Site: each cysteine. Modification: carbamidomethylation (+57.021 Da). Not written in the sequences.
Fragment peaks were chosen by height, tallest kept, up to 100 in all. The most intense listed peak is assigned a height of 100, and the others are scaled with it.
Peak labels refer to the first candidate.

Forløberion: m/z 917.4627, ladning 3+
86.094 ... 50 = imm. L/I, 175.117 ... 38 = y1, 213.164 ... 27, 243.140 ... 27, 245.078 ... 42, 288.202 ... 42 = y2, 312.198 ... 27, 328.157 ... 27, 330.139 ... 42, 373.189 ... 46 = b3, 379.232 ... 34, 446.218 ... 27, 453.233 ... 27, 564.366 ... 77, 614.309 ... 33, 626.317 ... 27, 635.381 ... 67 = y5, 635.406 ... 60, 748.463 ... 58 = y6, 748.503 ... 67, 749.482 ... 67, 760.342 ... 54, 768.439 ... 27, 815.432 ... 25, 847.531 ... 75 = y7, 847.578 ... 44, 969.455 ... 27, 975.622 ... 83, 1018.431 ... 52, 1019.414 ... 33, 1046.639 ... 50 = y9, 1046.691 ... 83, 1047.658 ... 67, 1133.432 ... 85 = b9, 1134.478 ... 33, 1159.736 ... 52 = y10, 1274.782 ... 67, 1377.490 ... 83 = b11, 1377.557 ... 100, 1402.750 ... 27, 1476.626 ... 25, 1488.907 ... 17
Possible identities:
1) RSEEEEEEDEDVDLAQVLAYLLR, probability 90%
Modifications: none; Elemental formula: C116H184N30O47; Theoretical neutral mass: 2749.2930 Da; Precursor mass error: +26.6 ppm; Bond coverage: 10 of 22; Protein: DDB1- and CUL4-associated factor 11 (DCAF11, Q8TEB1); Observed mass: 2749.366 Da

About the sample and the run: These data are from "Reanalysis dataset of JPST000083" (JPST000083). Organism(s): Homo sapiens. Conditions of this sample: strain: 414C2 induced pluripotent stem cell line; material: cells. Proteolytic enzyme: trypsin. Which instrument? TripleTOF 5600.